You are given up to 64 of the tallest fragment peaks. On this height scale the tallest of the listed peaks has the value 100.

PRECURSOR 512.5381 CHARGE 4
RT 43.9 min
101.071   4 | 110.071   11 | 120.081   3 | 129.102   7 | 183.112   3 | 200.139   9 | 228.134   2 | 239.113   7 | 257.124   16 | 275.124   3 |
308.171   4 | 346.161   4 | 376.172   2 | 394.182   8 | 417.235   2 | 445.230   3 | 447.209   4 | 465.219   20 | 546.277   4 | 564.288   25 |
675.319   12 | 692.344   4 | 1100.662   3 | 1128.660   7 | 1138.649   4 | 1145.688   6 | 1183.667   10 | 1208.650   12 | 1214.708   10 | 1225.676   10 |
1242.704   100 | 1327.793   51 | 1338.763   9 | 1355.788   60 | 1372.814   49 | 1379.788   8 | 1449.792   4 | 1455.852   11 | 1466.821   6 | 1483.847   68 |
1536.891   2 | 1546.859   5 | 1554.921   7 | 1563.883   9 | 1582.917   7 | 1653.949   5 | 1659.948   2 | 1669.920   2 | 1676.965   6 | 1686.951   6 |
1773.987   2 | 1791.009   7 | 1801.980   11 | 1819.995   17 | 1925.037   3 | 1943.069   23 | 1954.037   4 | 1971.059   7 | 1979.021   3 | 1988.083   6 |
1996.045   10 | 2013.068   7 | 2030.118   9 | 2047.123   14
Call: NLQIFRRLSNLQVAHHT (confidence 0.99)
Mods: none; Molecular formula: C90H147N31O24; Calculated monoisotopic mass: 2046.1235 Da; Mass error: -0.1 ppm; Matched intensity: 73%; Bond coverage: 8 of 16; Protein match: SLAM family member 6 (SLAMF6, F1MLN1); Location: 140-156; Order not shown by the fragments: N1-L2, Q3-S9, H16-T17
Assignments:
| m/z | ion |
|---|---|
| 101.071 | immonium Q |
| 110.071 | immonium H |
| 120.081 | immonium F |
| 200.139 | a2 |
| 228.134 | b2 |
| 239.113 | y2-H2O |
| 257.124 | y2 |
| 275.124 | HH internal |
| 308.171 | VAH internal |
| 346.161 | AHH internal |
| 376.172 | y3-H2O |
| 394.182 | y3 |
| 445.230 | VAHH internal |
| 447.209 | y4-H2O |
| 465.219 | y4 |
| 546.277 | y5-H2O |
| 564.288 | y5 |
| 675.319 | y6-NH3 |
| 692.344 | y6 |
| 1100.662 | a9 |
| 1128.660 | b9 |
| 1214.708 | a10 |
| 1225.676 | b10-NH3 |
| 1242.704 | b10 |
| 1327.793 | a11 |
| 1338.763 | b11-NH3 |
| 1355.788 | b11 |
| 1455.852 | a12 |
| 1466.821 | b12-NH3 |
| 1483.847 | b12 |
| 1554.921 | a13 |
| 1582.917 | b13 |
| 1653.949 | b14 |
| 1773.987 | b15-NH3 |
| 1791.009 | b15 |
| 1801.980 | y15-H2O |
| 1819.995 | y15 |
| 2047.123 | precursor |

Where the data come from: Species: Bos taurus. Sample preparation did not include digestion with a protease.